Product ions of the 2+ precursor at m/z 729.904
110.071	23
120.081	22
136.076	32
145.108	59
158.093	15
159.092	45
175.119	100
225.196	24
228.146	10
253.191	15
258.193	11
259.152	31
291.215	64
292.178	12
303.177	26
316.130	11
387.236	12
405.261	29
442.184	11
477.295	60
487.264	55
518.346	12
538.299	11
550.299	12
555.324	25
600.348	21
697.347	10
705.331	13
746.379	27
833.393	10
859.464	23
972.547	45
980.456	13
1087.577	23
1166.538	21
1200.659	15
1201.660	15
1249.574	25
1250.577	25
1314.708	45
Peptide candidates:
1. [iTRAQ4plex]-NLDLLSQLNER - 0.99
Molecular formula: C59[13C]3H107N18[15N]O21 | Explained intensity: 40% | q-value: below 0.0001 | Neutral mass: 1457.793 Da
Peak identities: 145.108 -> tag ion, 158.093 -> y1-NH3, 175.119 -> y1, 259.152 -> b1, 487.264 -> b3, 600.348 -> b4, 746.379 -> y6, 859.464 -> y7, 972.547 -> y8, 1087.577 -> y9, 1200.659 -> y10, 1201.660 -> y10 iso1

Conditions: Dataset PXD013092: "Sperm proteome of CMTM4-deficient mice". The origin of the sample is Mus musculus. Protease used: trypsin. Instrument | Q Exactive.